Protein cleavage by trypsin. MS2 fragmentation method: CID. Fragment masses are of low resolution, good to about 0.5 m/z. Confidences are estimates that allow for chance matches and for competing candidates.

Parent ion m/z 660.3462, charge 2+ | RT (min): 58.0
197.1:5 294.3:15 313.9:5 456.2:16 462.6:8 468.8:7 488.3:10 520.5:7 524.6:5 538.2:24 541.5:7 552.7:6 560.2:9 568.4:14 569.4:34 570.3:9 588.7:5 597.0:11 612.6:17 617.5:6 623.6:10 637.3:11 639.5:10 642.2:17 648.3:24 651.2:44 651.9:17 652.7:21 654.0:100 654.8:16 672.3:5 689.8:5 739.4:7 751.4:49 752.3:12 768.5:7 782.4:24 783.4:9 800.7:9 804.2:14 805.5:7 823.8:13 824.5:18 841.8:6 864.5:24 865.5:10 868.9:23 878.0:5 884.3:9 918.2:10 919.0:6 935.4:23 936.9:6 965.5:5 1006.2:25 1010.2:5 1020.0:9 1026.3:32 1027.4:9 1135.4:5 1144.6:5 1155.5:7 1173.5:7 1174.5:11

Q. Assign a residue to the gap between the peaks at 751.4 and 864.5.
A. A gap of 113.1 fits leucine or isoleucine (L/I), residue mass 113.1.

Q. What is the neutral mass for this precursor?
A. From (m/z − 1.00728) × 2 we get 1318.678 Da.

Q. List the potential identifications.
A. ALEAAINVDEFK - 0.99

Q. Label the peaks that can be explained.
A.
y2: 294.3
b5: 456.2
y4: 538.2
y10^2: 568.4
b6: 569.4
b6 iso1: 570.3
y5: 637.3
prec-18^2: 651.2
y6: 751.4
y6 iso1: 752.3
b8: 782.4
b8 iso1: 783.4
y7: 864.5
y7 iso1: 865.5
y8: 935.4
b10: 1026.3
b10 iso1: 1027.4
y10: 1135.4
b11-18: 1155.5
b11: 1173.5

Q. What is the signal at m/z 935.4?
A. What appears at m/z 935.4 is y8, namely the last 8 residues (AINVDEFK), charge 1+.

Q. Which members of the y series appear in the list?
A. y2, y4, y5, y6, y7, y8 and y10.

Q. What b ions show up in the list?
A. b5, b6, b8, b10 and b11.

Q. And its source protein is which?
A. Peptidase M16C associated domain-containing protein (SAMN02745229_02313, A0A1M5ZJ45, Butyrivibrio fibrisolvens), residues 380 to 391.